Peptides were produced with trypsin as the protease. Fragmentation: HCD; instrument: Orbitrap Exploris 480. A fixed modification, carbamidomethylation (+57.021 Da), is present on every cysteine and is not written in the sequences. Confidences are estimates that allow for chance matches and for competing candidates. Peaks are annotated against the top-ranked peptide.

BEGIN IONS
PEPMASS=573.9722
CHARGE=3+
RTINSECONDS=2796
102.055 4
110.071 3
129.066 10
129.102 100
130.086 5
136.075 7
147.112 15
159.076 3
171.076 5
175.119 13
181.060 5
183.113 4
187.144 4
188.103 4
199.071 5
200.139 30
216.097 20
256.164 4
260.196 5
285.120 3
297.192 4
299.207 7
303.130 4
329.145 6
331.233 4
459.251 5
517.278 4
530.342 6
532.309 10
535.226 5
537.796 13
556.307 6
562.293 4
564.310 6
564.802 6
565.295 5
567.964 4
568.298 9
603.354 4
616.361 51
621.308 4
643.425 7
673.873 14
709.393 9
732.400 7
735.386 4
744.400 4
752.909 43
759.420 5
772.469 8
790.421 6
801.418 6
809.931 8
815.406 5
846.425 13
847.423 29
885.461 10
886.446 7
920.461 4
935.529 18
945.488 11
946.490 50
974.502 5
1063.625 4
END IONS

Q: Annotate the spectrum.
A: 175.119 y1 | 530.342 y4 | 643.425 y5 | 772.469 y6 | 935.529 y7 | 1063.625 y8 | 616.361 y10++ | 673.873 y11++ | 709.393 y12++ | 752.909 y13++ | 809.931 y14++ | 216.097 b2 | 303.130 b3 | 200.139 y3-NH3++ | 744.400 y13-NH3++ | 801.418 y14-NH3++ | 199.071 b2-NH3 | 285.120 b3-H2O | 188.103 a2 | 567.964 precursor-H2O+++ | 568.298 precursor-NH3+++ | 159.076 internal SA | 297.192 internal PAK | 102.055 imm. E | 136.075 imm. Y

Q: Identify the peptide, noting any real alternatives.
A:
* TNSADPAKYELNLKR | 0.99